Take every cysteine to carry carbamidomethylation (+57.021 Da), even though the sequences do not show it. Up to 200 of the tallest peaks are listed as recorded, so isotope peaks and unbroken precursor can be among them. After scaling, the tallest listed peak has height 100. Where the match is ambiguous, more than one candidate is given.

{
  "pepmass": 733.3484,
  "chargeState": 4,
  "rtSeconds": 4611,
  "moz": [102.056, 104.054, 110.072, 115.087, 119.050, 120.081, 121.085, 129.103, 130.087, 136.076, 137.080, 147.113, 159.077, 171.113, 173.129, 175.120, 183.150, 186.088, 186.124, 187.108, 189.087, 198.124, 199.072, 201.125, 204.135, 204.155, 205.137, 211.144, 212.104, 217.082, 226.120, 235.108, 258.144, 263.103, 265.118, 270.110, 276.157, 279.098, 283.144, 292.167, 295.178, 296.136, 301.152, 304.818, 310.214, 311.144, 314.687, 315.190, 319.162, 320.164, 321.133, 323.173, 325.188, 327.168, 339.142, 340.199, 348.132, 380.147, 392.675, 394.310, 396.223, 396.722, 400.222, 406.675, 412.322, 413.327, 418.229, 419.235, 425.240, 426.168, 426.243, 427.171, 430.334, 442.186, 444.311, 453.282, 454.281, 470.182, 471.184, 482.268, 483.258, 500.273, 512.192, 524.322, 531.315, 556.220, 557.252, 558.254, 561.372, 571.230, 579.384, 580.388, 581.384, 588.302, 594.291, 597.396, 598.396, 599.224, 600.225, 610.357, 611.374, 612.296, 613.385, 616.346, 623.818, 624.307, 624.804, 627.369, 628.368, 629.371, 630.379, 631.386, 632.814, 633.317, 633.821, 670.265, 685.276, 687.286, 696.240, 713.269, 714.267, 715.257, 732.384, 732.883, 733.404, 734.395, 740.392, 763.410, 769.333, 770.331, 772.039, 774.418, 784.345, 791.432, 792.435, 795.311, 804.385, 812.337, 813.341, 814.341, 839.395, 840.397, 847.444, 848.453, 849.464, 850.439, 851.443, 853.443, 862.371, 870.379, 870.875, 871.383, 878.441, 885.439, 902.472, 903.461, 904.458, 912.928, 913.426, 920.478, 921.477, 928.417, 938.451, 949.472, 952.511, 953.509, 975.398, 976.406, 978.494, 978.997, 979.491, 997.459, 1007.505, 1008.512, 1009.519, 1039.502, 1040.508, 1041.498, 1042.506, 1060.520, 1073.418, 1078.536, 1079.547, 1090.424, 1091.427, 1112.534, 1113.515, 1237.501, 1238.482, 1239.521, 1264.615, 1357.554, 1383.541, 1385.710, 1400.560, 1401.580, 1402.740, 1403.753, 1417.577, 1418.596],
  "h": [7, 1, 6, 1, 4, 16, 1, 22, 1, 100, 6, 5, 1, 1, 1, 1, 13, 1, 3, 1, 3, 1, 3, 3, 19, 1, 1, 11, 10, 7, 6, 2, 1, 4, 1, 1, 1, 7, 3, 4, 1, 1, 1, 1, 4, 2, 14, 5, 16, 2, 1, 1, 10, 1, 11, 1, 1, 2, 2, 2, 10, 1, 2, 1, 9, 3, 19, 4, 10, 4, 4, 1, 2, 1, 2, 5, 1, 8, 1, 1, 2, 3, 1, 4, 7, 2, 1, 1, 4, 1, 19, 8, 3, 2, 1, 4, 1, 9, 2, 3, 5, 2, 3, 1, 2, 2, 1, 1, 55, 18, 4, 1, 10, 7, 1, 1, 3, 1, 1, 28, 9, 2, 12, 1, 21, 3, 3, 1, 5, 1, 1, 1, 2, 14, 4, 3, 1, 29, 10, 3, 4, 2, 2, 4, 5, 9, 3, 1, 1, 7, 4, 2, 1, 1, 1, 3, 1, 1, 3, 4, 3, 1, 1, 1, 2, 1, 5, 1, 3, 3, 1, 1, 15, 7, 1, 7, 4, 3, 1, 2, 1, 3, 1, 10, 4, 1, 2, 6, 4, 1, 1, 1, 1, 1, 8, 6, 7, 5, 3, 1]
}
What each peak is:
mz,ion
147.113,y1 +K
204.135,y2 +G
319.162,y3 +D
418.229,y4 +V
531.315,y5 +I
628.368,y6 +P
314.687,y6²⁺
791.432,y7 +Y
396.223,y7²⁺
920.478,y8 +E
1007.505,y9 +S
1078.536,y10 +A
847.444,y15²⁺
978.494,y17²⁺ +DF
339.142,b3 +(+43.01)-GTH
470.182,b4 +M
599.224,b5 +E
713.269,b6 +N
812.337,b7 +V
406.675,b7²⁺
975.398,b8 +Y
1090.424,b9 +D
1237.501,b10 +F
1400.560,b11 +Y
870.379,b14²⁺ +KPN
129.103,y1-H2O
130.087,y1-NH3
186.124,y2-H2O
187.108,y2-NH3
301.152,y3-H2O
400.222,y4-H2O
610.357,y6-H2O
902.472,y8-H2O
321.133,b3-H2O
696.240,b6-NH3
348.132,b6-H2O²⁺
795.311,b7-NH3
1383.541,b11-NH3
311.144,a3
442.186,a4
571.230,a5
685.276,a6
784.345,a7
159.077,int(AS)
183.150,int(PI-CO)
189.087,int(SE-CO)
199.072,int(SE-H2O)
211.144,int(PI)
212.104,int(PN)
217.082,int(SE)
235.108,int(DF-CO)
263.103,int(DF)
279.098,int(YD)
292.167,int(YK)
310.214,int(PIV)
325.188,int(PNL)
340.199,int(KPN)
380.147,int(SEY)
425.240,int(PIVD)
426.168,int(YDF)
453.282,int(KPNL)
483.258,int(PNLAS)
512.192,int(HMEN)
612.296,int(PNLASE)
102.056,immonium E
104.054,immonium M
110.072,immonium H
120.081,immonium F
136.076,immonium Y
121.085,immonium F+i
137.080,immonium Y+i
205.137,y2+i
315.190,y6²⁺+i
320.164,y3+i
396.722,y7²⁺+i
419.235,y4+i
426.243,int(PIVD)+i
427.171,int(YDF)+i
454.281,int(KPNL)+i
471.184,b4+i
600.225,b5+i
629.371,y6+i
630.379,y6+2i
631.386,y6+3i
714.267,b6+i
792.435,y7+i
813.341,b7+i
814.341,b7+2i
870.875,b14²⁺+i
871.383,b14²⁺+2i
921.477,y8+i
976.406,b8+i
978.997,y17²⁺+i
979.491,y17²⁺+2i
1008.512,y9+i
1009.519,y9+2i
1079.547,y10+i
1091.427,b9+i
ID: (+43.01)-GTHMENVYDFYKPNLASEYPIVDGK - firm
Chemical formula: C132H192N32O42S
Explained intensity: 71%
Backbone bonds with an ion: 20 of 24
Protein's organism: Homo sapiens
Stretches of unproven order: G1-H3, K12-N14

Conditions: Taxon: Homo sapiens. The sample: material: liver tissue; method: LC-MS/MS, Q Exactive HF. The digestion used trypsin. The method of fragmentation was HCD.